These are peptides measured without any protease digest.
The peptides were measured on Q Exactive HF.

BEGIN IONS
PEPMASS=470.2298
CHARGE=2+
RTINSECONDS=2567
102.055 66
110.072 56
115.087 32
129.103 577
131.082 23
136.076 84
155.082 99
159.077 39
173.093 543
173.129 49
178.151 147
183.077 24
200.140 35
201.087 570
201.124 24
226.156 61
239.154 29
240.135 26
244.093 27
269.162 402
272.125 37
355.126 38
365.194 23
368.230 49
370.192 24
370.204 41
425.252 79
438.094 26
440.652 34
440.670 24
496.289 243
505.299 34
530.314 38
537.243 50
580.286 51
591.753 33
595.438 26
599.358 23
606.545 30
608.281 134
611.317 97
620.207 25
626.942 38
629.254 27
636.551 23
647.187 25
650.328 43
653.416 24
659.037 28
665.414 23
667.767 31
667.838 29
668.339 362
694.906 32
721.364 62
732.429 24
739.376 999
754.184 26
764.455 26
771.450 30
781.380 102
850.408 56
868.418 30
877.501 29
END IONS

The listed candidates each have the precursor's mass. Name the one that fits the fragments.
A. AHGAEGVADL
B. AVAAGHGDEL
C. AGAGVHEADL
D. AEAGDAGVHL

D, i.e. AEAGDAGVHL. Matches among the b and y ions: 1 for A, 2 for B, 1 for C and 11 for D.

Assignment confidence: near certain
Identified fragments: 739.376 y8; 201.087 b2; 173.093 a2; 269.162 y2; 668.339 y7; 496.289 y5; 611.317 y6; 425.252 y4; 102.055 imm E; 721.364 y8-H2O; 110.072 imm H; 850.408 y9-H2O; 368.230 y3; 650.328 y7-H2O; 272.125 b3; 868.418 y9; 244.093 internal AGD; 370.192 y8++; 183.077 b2-H2O; 365.194 internal AGVH